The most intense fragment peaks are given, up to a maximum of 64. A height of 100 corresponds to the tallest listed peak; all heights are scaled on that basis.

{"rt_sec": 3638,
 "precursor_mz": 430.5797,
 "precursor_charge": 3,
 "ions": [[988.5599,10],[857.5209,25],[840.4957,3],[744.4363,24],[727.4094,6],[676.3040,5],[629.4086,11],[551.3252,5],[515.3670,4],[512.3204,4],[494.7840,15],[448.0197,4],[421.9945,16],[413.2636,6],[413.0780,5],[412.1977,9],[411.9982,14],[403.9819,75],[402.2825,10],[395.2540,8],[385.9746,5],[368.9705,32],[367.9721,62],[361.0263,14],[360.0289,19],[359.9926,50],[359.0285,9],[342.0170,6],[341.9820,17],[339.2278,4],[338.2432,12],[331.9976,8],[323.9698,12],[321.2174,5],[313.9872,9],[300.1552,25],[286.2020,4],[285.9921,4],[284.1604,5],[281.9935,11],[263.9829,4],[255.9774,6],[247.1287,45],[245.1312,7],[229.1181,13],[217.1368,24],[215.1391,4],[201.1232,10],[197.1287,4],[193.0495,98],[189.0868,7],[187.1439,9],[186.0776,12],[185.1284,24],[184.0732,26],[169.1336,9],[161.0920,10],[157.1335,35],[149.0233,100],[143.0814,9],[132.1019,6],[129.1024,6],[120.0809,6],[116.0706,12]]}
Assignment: STIMLDNIVRK [strong]
Modifications: none | Formula: C55H100N16O17S | Theoretical neutral mass: 1288.7173 Da | Error: -0.0 ppm | Matched intensity: 13% | From protein: Transcription intermediary factor 1-alpha (TRIM24, O15164) | Protein positions: 631-641 | Taxon: Homo sapiens
Fragment ions: 402.2825 y3 | 515.3670 y4 | 629.4086 y5 | 744.4363 y6 | 857.5209 y7 | 988.5599 y8 | 494.7840 y8^2+ | 551.3252 y9^2+ | 189.0868 b2 | 129.1024 y1-H2O | 727.4094 y6-NH3 | 840.4957 y7-NH3 | 284.1604 b3-H2O | 161.0920 a2

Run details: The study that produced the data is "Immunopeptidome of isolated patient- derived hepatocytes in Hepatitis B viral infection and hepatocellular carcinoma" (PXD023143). Taxon: Homo sapiens. The sample: extract: HLA-I bound peptides (immunoprecipitation). Protease digestion: not performed. Instrument: Orbitrap Fusion Lumos (fragmentation by HCD).